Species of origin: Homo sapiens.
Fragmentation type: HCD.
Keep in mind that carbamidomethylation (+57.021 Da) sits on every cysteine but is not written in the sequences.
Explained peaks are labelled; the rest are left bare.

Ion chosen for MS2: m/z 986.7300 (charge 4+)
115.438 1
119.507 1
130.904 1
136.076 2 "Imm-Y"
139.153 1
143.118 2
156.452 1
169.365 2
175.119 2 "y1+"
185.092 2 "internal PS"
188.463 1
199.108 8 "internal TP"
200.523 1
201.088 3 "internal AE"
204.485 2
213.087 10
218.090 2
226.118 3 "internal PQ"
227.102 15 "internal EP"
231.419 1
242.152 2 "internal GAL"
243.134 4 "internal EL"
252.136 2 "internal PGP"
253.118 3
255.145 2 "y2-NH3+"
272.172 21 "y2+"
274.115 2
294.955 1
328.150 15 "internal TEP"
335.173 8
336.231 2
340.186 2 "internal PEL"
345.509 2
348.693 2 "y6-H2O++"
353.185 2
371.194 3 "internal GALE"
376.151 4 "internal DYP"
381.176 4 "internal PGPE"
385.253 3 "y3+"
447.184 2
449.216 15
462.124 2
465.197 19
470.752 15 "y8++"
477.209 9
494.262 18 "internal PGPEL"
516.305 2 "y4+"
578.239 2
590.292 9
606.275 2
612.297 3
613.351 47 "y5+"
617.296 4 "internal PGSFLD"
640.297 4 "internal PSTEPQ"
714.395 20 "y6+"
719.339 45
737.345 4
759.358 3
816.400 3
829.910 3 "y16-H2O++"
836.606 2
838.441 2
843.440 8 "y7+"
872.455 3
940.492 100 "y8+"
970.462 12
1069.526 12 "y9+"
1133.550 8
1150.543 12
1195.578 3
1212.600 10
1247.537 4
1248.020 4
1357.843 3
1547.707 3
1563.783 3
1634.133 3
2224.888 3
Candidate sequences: {"(+42.01)-LAEPGSFLDYPSTEPQPGPELPPGDGALEPETPMLPR": 0.90}
Modified residues: acetylation on the N-terminus
Formula: C177H267N41O59S
Calculated monoisotopic mass: 3942.8874 Da
Mass error: +0.9 ppm
Share of listed intensity explained: 58%
Backbone bonds with an ion: 9 of 36
Species: Homo sapiens
Neutral mass: 3942.891 Da
Order taken from the database: L1-L28